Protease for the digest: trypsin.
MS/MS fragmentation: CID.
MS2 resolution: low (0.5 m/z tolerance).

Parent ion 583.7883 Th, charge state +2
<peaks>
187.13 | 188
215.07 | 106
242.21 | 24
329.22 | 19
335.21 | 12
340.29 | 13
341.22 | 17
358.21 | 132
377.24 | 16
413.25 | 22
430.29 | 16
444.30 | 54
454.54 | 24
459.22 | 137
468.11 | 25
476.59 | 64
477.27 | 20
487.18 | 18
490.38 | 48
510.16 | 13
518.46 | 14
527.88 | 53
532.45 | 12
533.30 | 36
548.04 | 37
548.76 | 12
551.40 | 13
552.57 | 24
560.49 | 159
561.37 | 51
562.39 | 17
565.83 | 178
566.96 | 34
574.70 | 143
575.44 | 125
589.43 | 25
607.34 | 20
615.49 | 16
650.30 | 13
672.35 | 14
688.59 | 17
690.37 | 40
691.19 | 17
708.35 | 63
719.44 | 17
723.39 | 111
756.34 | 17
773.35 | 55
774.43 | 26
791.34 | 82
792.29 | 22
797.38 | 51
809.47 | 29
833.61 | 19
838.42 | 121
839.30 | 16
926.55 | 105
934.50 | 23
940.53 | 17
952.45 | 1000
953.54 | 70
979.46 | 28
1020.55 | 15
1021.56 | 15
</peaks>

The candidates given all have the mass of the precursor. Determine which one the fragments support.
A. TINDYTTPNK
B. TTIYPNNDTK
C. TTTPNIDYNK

Option A. Matched b and y fragment ions: 15 for A, 5 for B and 2 for C.

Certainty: high
Peak labels:
- 358.21: y3
- 459.22: y4
- 560.49: y5
- 723.39: y6
- 838.42: y7
- 952.45: y8
- 533.30: y9^2
- 215.07: b2
- 444.30: b4
- 607.34: b5
- 708.35: b6
- 809.47: b7
- 934.50: y8-H2O
- 690.37: b6-H2O
- 791.34: b7-H2O
- 187.13: a2
- 574.70: p-H2O^2
- 561.37: y5 M+1
- 691.19: b6-H2O M+1
- 839.30: y7 M+1
- 953.54: y8 M+1